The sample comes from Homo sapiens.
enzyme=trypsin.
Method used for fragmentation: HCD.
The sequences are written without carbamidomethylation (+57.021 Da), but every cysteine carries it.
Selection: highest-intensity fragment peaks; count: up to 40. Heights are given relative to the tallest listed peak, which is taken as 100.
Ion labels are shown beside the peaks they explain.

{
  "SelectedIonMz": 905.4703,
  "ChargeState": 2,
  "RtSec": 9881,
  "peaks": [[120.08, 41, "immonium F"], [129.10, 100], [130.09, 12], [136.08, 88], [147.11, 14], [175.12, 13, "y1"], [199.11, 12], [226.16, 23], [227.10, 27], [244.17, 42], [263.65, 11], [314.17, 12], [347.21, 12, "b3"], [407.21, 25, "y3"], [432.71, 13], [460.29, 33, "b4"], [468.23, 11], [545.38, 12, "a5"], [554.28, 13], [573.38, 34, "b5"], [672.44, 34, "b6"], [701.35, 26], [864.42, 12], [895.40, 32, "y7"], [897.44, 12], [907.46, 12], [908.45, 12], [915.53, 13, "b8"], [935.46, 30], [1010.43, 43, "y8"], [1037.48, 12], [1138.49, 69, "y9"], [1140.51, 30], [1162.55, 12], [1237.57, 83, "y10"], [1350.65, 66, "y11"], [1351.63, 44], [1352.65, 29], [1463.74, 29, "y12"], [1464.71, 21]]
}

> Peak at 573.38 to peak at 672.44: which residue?
Subtraction gives 99.06, which matches the residue mass of valine (V) (99.07).

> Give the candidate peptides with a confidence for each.
KAFLLVQDIMEDTMR (prob. 99%)

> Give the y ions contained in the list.
y1, y3, y7, y8, y9, y10, y11 and y12.

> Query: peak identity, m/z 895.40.
Peak m/z 895.40 -> y7: the last 7 residues (IMEDTMR), charge 1+.

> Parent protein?
Macrophage colony-stimulating factor 1 (CSF1, P09603), residues 84 to 98.

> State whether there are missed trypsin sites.
Number missed: 1, directly after K1.